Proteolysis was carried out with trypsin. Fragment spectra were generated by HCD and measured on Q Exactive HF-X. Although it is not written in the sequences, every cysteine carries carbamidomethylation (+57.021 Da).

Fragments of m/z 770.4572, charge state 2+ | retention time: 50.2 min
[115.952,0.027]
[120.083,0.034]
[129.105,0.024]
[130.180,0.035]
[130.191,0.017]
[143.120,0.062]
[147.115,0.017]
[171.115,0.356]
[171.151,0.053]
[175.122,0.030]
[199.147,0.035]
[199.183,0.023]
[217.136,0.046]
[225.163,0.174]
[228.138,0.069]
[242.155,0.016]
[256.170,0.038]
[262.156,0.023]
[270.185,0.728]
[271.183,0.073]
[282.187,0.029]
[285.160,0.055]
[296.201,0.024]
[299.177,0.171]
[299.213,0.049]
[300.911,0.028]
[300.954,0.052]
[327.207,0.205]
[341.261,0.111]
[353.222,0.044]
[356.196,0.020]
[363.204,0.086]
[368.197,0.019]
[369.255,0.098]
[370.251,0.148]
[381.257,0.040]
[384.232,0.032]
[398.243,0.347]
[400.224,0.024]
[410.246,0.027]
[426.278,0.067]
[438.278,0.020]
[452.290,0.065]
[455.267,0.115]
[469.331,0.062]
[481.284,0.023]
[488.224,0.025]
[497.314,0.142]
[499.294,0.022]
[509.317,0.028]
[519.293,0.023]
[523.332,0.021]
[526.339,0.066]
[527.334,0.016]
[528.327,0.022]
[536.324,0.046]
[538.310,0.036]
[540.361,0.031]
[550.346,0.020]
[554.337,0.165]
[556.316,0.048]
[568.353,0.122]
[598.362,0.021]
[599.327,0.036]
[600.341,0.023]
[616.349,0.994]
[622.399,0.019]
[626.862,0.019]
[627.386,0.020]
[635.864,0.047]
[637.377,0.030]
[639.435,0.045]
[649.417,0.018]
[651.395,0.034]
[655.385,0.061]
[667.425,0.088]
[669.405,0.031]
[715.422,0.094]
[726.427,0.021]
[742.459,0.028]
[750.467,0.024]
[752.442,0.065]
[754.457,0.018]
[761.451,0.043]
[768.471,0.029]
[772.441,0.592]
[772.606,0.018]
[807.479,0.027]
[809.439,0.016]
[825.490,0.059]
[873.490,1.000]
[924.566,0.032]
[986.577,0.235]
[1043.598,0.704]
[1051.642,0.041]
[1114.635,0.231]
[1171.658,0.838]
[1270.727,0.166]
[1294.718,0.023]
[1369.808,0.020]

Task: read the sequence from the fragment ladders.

From precursor m/z 770.4572 and charge 2+, the neutral mass comes to 1538.900 Da.

y series, read from the C-terminus, beginning at water plus a proton (19.018):
y1 175.122: +156.104 = R
y2 262.156: +87.034 = S
y3 363.204: +101.048 = T
y(n) 519.293: +156.089 = a gap that fits R, or G + V (order open)
y(n) 616.349: +97.056 = P
y(n) 715.422: +99.073 = V
y(n) 772.441: +57.019 = G
y(n) 873.490: +101.049 = T
y(n) 986.577: +113.087 = L/I
y(n) 1043.598: +57.021 = G
y(n) 1114.635: +71.037 = A
y(n) 1171.658: +57.023 = G
y(n) 1270.727: +99.069 = V
y(n) 1369.808: +99.081 = V
From the last y ion to the whole peptide (MH+): 170.10 = a gap that fits A + V, or G + L/I (order open)

b series from the N-terminal end, starting value H+ (1.007):
b2 171.115: +170.108 = a gap that fits A + V, or G + L/I (order open)
b3 270.185: +99.070 = V
b4 369.255: +99.070 = V
b5 426.278: +57.023 = G
b6 497.314: +71.036 = A
b7 554.337: +57.023 = G
b8 667.425: +113.088 = L/I
b9 768.471: +101.046 = T
b10 825.490: +57.019 = G
b11 924.566: +99.076 = V

Result: <170.108>VVGAGLTGVP<156.089>TSR, incomplete where a mass is shown. Mass does not tell L from I, so L stands for either.

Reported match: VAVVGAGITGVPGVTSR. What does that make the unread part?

- VA: calculated 170.106, observed 170.108
- GV: calculated 156.090, observed 156.089
Its calculated mass is 1538.878 Da, and the precursor gives 1538.900.

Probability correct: 99%
Assignments:
mz,ion
143.120,a2
171.115,b2
171.151,int. VV-CO
175.122,y1
199.147,int. VV
228.138,int. VGA
242.155,int. AGI
256.170,int. VVG
262.156,y2
270.185,b3
285.160,int. VGAG
299.177,int. GAGI
327.207,int. AVVG
341.261,a4
353.222,int. VPGV
363.204,y3
369.255,b4
426.278,b5
497.314,b6
519.293,y5
526.339,a7
536.324,b7-H2O
554.337,b7
599.327,y6-NH3
616.349,y6
626.862,y14-H2O(2+)
635.864,y14(2+)
649.417,b8-H2O
667.425,b8
715.422,y7
750.467,b9-H2O
761.451,p-H2O(2+)
768.471,b9
772.441,y8
807.479,b10-H2O
825.490,b10
873.490,y9
924.566,b11
986.577,y10
1043.598,y11
1114.635,y12
1171.658,y13
1270.727,y14
1369.808,y15